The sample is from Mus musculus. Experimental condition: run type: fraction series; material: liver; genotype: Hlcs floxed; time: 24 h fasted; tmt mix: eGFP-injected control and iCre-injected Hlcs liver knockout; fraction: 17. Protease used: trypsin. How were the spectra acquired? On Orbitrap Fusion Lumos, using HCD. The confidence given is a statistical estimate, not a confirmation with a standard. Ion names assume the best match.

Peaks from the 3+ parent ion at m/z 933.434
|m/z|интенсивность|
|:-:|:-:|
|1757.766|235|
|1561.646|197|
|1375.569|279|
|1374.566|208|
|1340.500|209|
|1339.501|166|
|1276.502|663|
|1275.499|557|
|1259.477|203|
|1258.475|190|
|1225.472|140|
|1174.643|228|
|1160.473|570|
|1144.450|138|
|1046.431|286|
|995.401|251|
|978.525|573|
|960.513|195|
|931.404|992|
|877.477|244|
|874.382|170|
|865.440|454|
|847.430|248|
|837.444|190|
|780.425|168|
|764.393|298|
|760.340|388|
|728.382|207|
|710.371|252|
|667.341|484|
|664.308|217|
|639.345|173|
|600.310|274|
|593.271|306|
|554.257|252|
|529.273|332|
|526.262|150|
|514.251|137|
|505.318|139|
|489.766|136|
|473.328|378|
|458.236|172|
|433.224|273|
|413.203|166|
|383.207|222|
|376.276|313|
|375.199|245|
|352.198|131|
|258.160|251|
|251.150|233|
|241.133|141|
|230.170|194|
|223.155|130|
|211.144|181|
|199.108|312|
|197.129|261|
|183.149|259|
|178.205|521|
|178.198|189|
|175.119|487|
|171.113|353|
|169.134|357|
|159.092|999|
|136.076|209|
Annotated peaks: 159.092 is imm W | 171.113 is a2+ | 175.119 is y1+ | 199.108 is b2+ | 352.198 is internal-TLH | 375.199 is y3+ | 383.207 is internal-PVW | 413.203 is internal-PLSD | 433.224 is b8++ | 458.236 is y4-CH4SO+ | 489.766 is b9++ | 514.251 is b5+ | 529.273 is y5-CH4SO+ | 593.271 is y5+ | 600.310 is y6-CH4SO+ | 664.308 is y6+ | 710.371 is b7-H2O+ | 728.382 is b7+ | 760.340 is y7-CH4SO+ | 837.444 is a8+ | 847.430 is b8-H2O+ | 865.440 is b8+ | 874.382 is y8-CH4SO+ | 931.404 is y9-CH4SO+ | 960.513 is b9-H2O+ | 978.525 is b9+ | 995.401 is y9+ | 1046.431 is y10-CH4SO+ | 1160.473 is y11-CH4SO+ | 1174.643 is b11+ | 1275.499 is y12-CH4SO+ | 1276.502 is y12-CH4SO+ iso1 | 1339.501 is y12+ | 1340.500 is y12+ iso1 | 1374.566 is y13-CH4SO+ | 1375.569 is y13-CH4SO+ iso1
Match: TPLSDTLHLPVWVDNDGNC[Carbamidomethyl]AAM[Oxidation]AER, high, 99%
Mods: carbamidomethylation on C19 and oxidation on M22
Backbone bonds with an ion: 12 of 24
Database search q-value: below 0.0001
Protein's organism: Mus musculus
Measured neutral mass: 2797.280 Da